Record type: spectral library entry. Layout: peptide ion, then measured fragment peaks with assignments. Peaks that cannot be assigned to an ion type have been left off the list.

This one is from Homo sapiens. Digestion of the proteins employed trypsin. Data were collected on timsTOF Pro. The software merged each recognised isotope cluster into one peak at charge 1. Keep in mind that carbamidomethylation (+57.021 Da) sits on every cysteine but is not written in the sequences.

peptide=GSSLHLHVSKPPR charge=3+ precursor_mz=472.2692
338.181	114	int. SLH
351.214	127	y(3)-H2O
352.197	110	y(3)-NH3
369.224	538	y(3)
388.212	79	int. HLH
410.740	78	y(7)++
424.249	141	y(11)+++
467.283	200	y(8)++
497.323	137	y(4)
584.354	999	y(5)
683.419	409	y(6)
732.387	197	b(7)
802.462	92	y(7)-H2O
820.477	203	y(7)
1070.621	211	y(9)
Confidence: very strong

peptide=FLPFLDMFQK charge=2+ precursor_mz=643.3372
233.161	18	a(2)
522.206	23	int. DMFQ
553.284	36	y(4)
604.283	109	int. PFLDM
668.301	115	y(5)
764.354	20	y(6)-NH3
781.396	357	y(6)
928.460	201	y(7)
1007.509	20	y(8)-H2O
1025.516	999	y(8)
Confidence: very strong

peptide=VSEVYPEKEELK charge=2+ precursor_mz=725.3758
260.195	53	y(2)
298.140	157	b(3)-H2O
316.149	196	b(3)
387.223	46	a(4)
415.220	60	b(4)
479.213	76	int. SEVY
518.281	76	y(4)
567.804	67	y(9)++
646.388	28	y(5)
666.835	40	y(11)-H2O++
675.850	60	y(11)++
872.475	516	y(7)
1035.538	188	y(8)
1134.611	40	y(9)
1263.650	77	y(10)
1449.753	999	precursor
Confidence: very strong